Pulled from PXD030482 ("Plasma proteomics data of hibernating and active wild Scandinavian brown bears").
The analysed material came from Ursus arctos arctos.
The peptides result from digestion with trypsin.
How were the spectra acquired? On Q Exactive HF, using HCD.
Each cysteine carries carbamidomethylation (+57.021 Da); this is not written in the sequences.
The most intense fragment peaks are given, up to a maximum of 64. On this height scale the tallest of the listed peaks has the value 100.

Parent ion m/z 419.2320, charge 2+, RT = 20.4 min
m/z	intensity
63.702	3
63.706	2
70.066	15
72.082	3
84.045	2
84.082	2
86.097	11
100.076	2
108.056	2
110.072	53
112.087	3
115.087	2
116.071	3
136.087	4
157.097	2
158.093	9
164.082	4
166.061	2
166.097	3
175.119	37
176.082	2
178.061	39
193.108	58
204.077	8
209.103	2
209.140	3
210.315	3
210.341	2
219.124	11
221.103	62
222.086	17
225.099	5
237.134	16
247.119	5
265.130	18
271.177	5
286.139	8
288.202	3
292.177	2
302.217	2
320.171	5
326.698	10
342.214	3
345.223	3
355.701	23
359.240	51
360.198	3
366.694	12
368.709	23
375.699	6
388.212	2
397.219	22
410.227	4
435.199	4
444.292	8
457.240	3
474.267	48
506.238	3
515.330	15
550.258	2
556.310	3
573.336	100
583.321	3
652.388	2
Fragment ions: immonium V 72.082, immonium L/I 86.097, a1 100.076, immonium H 110.072, immonium R-NH3 112.087, y1-NH3 158.093, y1 175.119, a2 237.134, b2-H2O 247.119, b2 265.130, y2-NH3 271.177, internal-VDA 286.139, y2 288.202, y3-NH3 342.214, y6++ 355.701, y3 359.240, prec-H2O++ 410.227, y4-NH3 457.240, y4 474.267, b5 550.258, y5-NH3 556.310, y5 573.336
Hits:
  (+26)-THVDALR, probable
Theoretical neutral mass: 836.4505 Da | Cleavages seen: 6 of 6 | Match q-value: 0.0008 | Precursor neutral mass: 836.449 Da